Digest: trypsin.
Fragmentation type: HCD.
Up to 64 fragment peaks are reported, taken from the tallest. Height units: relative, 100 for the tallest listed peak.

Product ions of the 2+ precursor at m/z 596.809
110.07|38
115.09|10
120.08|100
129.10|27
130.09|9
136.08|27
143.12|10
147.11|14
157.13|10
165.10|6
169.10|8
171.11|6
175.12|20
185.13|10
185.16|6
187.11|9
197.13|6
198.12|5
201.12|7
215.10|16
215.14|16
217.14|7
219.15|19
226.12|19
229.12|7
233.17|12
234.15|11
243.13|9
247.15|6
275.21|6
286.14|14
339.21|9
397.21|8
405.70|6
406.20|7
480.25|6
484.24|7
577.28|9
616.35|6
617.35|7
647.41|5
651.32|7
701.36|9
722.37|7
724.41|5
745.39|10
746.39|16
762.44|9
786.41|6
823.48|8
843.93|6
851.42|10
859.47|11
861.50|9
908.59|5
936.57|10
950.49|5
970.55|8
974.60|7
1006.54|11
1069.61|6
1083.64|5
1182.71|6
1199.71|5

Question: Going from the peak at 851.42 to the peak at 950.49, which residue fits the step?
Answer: The two peaks differ by 99.07; this matches valine (V), residue mass 99.07.

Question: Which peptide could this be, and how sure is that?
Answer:
  ELVEELFADK - almost certain

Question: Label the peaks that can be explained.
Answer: imm(F) at 120.08; y1-H2O at 129.10; y1-NH3 at 130.09; y1 at 147.11; a2 at 215.14; b2 at 243.13; y4 at 480.25; y6 at 722.37; y7 at 851.42; y8 at 950.49
Likely also present: VFANLRPATVLPQLVDASTLKK/4 at m/z 596.10, with b2 at 247.15; y2 at 275.21; y6 at 647.41; y7 at 762.44; y8 at 861.50; b9 at 970.55; b11 at 1182.71; y11 at 1199.71